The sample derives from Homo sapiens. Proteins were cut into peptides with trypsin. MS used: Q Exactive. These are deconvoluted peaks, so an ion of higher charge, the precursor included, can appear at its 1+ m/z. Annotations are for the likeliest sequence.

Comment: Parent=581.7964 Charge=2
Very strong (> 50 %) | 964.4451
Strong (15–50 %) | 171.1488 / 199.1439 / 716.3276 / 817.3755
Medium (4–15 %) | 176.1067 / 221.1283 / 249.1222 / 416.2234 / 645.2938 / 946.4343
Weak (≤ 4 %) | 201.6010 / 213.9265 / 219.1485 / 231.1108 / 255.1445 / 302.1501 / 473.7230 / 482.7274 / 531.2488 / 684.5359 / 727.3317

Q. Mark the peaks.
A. 171.15 a2 | 199.14 b2 | 221.13 internal-FT-CO | 231.11 internal-FT-H2O | 249.12 internal-FT | 255.14 y2-NH3 | 416.22 y4 | 473.72 y9-H2O^2+ | 482.73 y9^2+ | 531.25 y5 | 645.29 y6 | 716.33 y7 | 817.38 y8 | 946.43 y9-H2O | 964.45 y9

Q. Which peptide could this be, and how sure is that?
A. VVFTANDSGPR, 99%

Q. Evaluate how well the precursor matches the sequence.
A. m/z calculated: 581.7962. Resulting error: +0.4 ppm.

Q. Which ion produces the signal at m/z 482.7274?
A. Ion: y9^2+. m/z: 482.7274. Corresponds to the last 9 residues (FTANDSGPR), charge 2+.